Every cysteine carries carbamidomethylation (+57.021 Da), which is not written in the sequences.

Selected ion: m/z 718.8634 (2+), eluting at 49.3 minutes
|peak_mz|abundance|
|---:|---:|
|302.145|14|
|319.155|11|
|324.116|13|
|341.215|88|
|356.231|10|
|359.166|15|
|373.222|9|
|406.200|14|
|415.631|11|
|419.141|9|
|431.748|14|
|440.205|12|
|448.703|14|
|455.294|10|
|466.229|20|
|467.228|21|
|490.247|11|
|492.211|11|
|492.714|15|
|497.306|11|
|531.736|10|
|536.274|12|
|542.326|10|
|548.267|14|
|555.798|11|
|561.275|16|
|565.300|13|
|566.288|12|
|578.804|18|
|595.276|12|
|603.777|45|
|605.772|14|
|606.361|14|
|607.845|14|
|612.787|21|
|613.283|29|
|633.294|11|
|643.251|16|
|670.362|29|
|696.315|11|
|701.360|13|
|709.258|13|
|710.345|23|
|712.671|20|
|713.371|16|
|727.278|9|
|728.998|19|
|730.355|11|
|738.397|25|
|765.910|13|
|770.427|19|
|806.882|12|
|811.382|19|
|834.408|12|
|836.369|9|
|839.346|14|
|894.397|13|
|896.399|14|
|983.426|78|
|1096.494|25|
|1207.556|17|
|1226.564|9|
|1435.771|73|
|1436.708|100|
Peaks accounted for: 319.16 y(3) +DGK, 466.23 y(4) +F, 565.30 y(5) +V, 896.40 y(8) +TDD, 448.70 y(8)^2+, 983.43 y(9) +S, 492.21 y(9)^2+, 1096.49 y(10) +L, 612.79 y(11)^2+ +Q, 341.22 b(3) +IVQ, 548.27 y(5)-NH3, 1207.56 y(11)-NH3, 603.78 y(11)-H2O^2+, 710.35 p-NH3^2+, 419.14 internal STDD, 613.28 y(11)^2+ isotope
Shortlist:
1) IVQLSTDDVFDGK (0.99)
Monoisotopic mass: 1435.7195 Da; Precursor error: -5.0 ppm; Matched intensity: 35%; Bonds covered: 7 of 12

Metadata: For digestion, trypsin was used.